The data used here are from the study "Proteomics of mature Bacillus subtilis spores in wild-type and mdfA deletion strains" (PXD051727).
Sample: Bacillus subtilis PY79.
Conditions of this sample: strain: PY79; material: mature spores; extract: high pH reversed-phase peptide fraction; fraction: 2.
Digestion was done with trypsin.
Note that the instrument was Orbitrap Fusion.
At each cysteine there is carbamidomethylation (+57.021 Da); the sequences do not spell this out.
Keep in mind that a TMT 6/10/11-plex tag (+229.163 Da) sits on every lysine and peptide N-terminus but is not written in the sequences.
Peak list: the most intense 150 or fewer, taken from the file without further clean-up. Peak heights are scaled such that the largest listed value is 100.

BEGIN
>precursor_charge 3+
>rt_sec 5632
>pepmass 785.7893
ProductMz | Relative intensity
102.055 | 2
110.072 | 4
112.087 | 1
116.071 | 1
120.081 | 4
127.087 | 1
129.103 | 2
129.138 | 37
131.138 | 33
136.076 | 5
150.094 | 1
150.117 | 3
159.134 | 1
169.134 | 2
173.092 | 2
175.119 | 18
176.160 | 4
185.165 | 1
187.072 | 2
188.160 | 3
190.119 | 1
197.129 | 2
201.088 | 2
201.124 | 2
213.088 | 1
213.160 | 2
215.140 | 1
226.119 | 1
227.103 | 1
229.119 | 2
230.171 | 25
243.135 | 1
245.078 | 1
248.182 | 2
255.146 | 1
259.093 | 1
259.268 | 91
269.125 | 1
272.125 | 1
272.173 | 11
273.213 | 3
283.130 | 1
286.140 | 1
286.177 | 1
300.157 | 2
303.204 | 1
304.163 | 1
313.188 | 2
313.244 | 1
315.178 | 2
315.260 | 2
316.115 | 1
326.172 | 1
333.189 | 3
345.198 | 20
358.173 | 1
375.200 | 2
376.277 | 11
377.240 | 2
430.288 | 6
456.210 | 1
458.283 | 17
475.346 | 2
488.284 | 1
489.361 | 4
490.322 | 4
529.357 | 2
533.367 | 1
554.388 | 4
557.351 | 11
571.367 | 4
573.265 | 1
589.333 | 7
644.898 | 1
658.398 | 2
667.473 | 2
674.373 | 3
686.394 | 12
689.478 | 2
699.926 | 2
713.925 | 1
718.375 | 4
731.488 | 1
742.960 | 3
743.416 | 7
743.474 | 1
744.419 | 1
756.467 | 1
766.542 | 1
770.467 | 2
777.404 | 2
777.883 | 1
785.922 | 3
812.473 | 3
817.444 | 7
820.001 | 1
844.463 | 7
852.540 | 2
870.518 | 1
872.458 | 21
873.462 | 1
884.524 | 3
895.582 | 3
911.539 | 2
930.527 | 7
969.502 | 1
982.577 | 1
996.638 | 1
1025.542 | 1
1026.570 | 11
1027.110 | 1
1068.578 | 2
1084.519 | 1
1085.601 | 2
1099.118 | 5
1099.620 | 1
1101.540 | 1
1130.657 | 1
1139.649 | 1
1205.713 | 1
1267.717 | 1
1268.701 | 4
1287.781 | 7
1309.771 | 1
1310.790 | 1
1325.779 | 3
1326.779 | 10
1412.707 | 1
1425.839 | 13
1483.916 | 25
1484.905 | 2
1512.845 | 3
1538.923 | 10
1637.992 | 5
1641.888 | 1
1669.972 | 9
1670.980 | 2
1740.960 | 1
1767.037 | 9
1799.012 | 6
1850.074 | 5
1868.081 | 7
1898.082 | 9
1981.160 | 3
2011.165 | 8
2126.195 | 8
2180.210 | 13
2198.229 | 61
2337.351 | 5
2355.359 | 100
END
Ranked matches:
- DIVEGEPVKLVETLAER (confident, 99%)
Chemical formula: C99[13C]8H181N23[15N]2O33
Matched intensity: 55%
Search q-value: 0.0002
Protein: Dihydroneopterin aldolase (folB, P28823)
Position in protein: 62-78
Neutral mass: 2354.346 Da
Annotation:
| m/z | ion |
|---|---|
| 102.055 | imm. E |
| 112.087 | imm. R-NH3 |
| 129.138 | tag reporter |
| 131.138 | tag reporter |
| 175.119 | y1 |
| 230.171 | cleaved tag |
| 286.140 | internal VEG |
| 286.177 | internal TLA |
| 304.163 | y2 |
| 316.115 | internal EGE |
| 326.172 | internal EPV |
| 345.198 | b1 |
| 358.173 | y3-NH3 |
| 375.200 | y3 |
| 430.288 | a2 |
| 458.283 | b2 |
| 488.284 | y4 |
| 529.357 | a3 |
| 554.388 | internal PVK |
| 557.351 | b3 |
| 589.333 | y5 |
| 658.398 | a4 |
| 667.473 | internal PVKL |
| 686.394 | b4 |
| 718.375 | y6 |
| 743.416 | b5 |
| 744.419 | b5 isotope |
| 766.542 | internal PVKLV |
| 817.444 | y7 |
| 844.463 | a6 |
| 872.458 | b6 |
| 873.462 | b6 isotope |
| 895.582 | internal PVKLVE |
| 930.527 | y8 |
| 982.577 | b14-NH3++ |
| 1068.578 | b8 |
| 1287.781 | y9 |
| 1425.839 | b9 |
| 1483.916 | y11 |
| 1538.923 | b10 |
| 1637.992 | b11 |
| 1669.972 | y13 |
| 1670.980 | y13 isotope |
| 1767.037 | b12 |
| 1799.012 | y14 |
| 1850.074 | b13-H2O |
| 1868.081 | b13 |
| 1898.082 | y15 |
| 1981.160 | b14 |
| 2011.165 | y16 |
| 2355.359 | prec |